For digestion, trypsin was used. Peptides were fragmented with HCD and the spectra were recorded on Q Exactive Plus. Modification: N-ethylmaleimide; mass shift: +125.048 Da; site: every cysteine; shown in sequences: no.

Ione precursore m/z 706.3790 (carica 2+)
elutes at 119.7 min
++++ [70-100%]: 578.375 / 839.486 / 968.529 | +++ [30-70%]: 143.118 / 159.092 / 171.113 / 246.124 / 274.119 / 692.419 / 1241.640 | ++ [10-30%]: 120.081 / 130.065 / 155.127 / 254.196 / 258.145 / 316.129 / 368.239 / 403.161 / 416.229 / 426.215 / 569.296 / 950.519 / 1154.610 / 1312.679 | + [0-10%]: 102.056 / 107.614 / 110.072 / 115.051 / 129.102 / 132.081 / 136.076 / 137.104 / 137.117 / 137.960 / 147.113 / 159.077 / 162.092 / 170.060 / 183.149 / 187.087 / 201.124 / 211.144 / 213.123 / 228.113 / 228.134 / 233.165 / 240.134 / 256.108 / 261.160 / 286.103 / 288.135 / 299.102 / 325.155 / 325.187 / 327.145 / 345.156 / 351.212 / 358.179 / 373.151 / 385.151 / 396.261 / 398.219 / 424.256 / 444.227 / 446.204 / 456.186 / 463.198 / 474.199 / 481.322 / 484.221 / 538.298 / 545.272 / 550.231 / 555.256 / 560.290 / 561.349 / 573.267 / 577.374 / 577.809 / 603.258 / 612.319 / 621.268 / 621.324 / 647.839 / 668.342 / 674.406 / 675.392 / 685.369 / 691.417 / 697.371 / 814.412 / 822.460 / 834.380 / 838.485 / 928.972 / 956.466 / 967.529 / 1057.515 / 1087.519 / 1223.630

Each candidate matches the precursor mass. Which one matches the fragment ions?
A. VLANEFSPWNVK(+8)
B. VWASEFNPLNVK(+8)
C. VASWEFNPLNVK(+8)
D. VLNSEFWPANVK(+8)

C - VASWEFNPLNVK(+8). Number of matched b and y ions: 4 for A, 12 for B, 18 for C and 4 for D.

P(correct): 99%
Marked peaks:
155.127,y1
254.196,y2
368.239,y3
481.322,y4
578.375,y5
692.419,y6
839.486,y7
968.529,y8
1154.610,y9
577.809,y9^2+
1241.640,y10
621.324,y10^2+
1312.679,y11
171.113,b2
258.145,b3
444.227,b4
573.267,b5
834.380,b7
137.117,y1-18
351.212,y3-17
561.349,y5-17
675.392,y6-17
822.460,y7-17
950.519,y8-18
569.296,y9-17^2+
1223.630,y10-18
612.319,y10-18^2+
647.839,y11-18^2+
240.134,b3-18
426.215,b4-18
555.256,b5-18
143.118,a2
416.229,a4
545.272,a5
697.371,parent-18^2+
159.077,AS internal
183.149,PL-28 internal
211.144,PL internal
228.134,LN internal
246.124,SW-28 internal
256.108,SW-18 internal
274.119,SW internal
288.135,WE-28 internal
316.129,WE internal
325.187,NPL internal
327.145,ASW-18 internal
345.156,ASW internal
385.151,SWE-18 internal
403.161,SWE internal
424.256,PLNV internal
463.198,WEF internal
474.199,ASWE internal
550.231,SWEF internal
102.056,imm(E)
120.081,imm(F)
159.092,imm(W)